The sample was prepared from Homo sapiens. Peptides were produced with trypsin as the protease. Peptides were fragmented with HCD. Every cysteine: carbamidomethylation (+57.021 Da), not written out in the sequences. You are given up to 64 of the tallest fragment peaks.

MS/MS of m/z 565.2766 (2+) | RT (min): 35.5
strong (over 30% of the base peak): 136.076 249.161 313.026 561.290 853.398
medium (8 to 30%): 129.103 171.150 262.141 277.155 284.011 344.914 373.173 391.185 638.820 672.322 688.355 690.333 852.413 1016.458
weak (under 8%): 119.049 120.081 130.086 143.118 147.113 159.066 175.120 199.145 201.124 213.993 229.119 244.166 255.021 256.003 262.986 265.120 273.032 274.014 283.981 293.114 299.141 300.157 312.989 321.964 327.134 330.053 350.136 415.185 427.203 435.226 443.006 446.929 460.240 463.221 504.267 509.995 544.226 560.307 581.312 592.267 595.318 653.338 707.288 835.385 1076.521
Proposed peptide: LYYEGLQ(deam)DK 99%
Modified residues: deamidation on Q7; Formula: C52H76N10O18; Precursor mass error: +4.2 ppm; Matched intensity: 66%; From protein: Hepatocyte growth factor-regulated tyrosine kinase substrate (HGS, O14964); Residues: 465-473; Organism: Homo sapiens; Observed mass: 1128.539 Da
Interpreted peaks: y7+ at 853.398, a2+ at 249.161, Y immonium at 136.076, y5+ at 561.290, y8+ at 1016.458, b2+ at 277.155, y6+ at 690.333, y2+ at 262.141, y1-H2O+ at 129.103, y3-H2O+ at 373.173, y6-H2O+ at 672.322, y3+ at 391.185, internal YE at 293.114, internal YY-CO at 299.141, internal YEG at 350.136, y1+ at 147.113, internal YE-CO at 265.120, y4+ at 504.267, y7++ at 427.203, internal YY at 327.134, y1-NH3+ at 130.086, internal YEGL at 463.221, internal GLQ(deam)D at 415.185, internal EGL at 300.157, y7-H2O+ at 835.385